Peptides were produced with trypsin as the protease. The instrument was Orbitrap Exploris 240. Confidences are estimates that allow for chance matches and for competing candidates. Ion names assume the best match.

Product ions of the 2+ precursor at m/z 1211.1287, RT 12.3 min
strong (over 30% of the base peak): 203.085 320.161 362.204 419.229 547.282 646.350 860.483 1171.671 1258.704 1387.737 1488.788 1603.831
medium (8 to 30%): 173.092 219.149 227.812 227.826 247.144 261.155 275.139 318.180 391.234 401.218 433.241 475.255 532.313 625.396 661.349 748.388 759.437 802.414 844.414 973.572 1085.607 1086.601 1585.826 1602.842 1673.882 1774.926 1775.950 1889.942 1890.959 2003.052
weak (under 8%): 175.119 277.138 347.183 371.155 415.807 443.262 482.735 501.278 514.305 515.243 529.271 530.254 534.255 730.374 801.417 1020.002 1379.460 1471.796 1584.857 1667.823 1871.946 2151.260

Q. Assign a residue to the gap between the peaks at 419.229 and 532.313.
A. A difference of 113.084 is observed; it matches leucine or isoleucine (L/I), residue mass 113.084.

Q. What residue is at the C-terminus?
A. Lysine, written K.

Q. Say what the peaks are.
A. 261.155 [y3] | 362.204 [y4] | 433.241 [y5] | 547.282 [y6] | 646.350 [y7] | 759.437 [y8] | 860.483 [y9] | 973.572 [y10] | 1171.671 [y12] | 1258.704 [y13] | 1387.737 [y14] | 1488.788 [y15] | 1602.842 [y16] | 1673.882 [y17] | 1774.926 [y18] | 1889.942 [y19] | 2003.052 [y20] | 173.092 [b2] | 320.161 [b3] | 419.229 [b4] | 532.313 [b5] | 748.388 [b7] | 529.271 [y6-H2O] | 530.254 [y6-NH3] | 1585.826 [y16-NH3] | 1871.946 [y19-H2O] | 401.218 [b4-H2O] | 514.305 [b5-H2O] | 730.374 [b7-H2O] | 801.417 [b8-H2O] | 391.234 [a4] | 219.149 [int(FV-CO)] | 247.144 [int(FV)] | 318.180 [int(AFV)] | 475.255 [int(FVLD)] | 625.396 [int(PTLTLV)] | 1890.959 [y19 13C]

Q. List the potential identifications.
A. TAFVLDTANTESPTLTLVNATGGK (prob. 0.99)

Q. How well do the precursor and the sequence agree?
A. Error -0.3 ppm vs. calculated m/z 1211.1290.

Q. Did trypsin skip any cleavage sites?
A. The peptide contains none.